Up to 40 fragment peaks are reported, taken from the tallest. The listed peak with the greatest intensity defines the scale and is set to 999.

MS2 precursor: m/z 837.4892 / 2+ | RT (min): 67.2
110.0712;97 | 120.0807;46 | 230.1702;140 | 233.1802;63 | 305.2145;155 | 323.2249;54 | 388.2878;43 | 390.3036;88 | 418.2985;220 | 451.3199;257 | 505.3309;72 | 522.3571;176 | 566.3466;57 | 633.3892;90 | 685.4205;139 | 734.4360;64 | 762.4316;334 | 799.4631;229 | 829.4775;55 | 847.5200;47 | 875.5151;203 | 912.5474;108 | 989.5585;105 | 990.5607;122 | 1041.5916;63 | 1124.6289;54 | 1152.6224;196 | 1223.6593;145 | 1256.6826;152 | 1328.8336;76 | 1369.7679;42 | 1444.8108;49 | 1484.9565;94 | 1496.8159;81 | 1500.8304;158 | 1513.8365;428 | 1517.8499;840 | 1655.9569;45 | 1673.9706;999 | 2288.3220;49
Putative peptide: [+304.2071]-LSQEINYAK[+304.2071]
Est. probability: 99%
Modified residues: a TMTpro tag on the N-terminus and a TMTpro tag on K9; Calculated monoisotopic mass: 1672.9645 Da; Mass error: -0.4 ppm; Bonds covered: 8 of 8; Neutral mass: 1672.964 Da; Order not shown by the fragments: none
Peak annotations:
110.0712;97 = none | 120.0807;46 = none | 230.1702;140 = none | 233.1802;63 = none | 305.2145;155 = whole tag | 323.2249;54 = none | 388.2878;43 = none | 390.3036;88 = a1 | 418.2985;220 = b1 | 451.3199;257 = y1 | 505.3309;72 = b2 | 522.3571;176 = y2 | 566.3466;57 = none | 633.3892;90 = b3 | 685.4205;139 = y3 | 734.4360;64 = a4 | 762.4316;334 = b4 | 799.4631;229 = y4 | 829.4775;55 = none | 847.5200;47 = a5 | 875.5151;203 = b5 | 912.5474;108 = y5 | 989.5585;105 = b6 | 990.5607;122 = b6+i | 1041.5916;63 = y6 | 1124.6289;54 = a7 | 1152.6224;196 = b7 | 1223.6593;145 = b8 | 1256.6826;152 = y8 | 1328.8336;76 = none | 1369.7679;42 = none | 1444.8108;49 = none | 1484.9565;94 = none | 1496.8159;81 = none | 1500.8304;158 = none | 1513.8365;428 = none | 1517.8499;840 = none | 1655.9569;45 = none | 1673.9706;999 = prec | 2288.3220;49 = none

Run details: Species sampled: Rattus norvegicus. For digestion, trypsin was used. Note that the instrument was Q Exactive HF.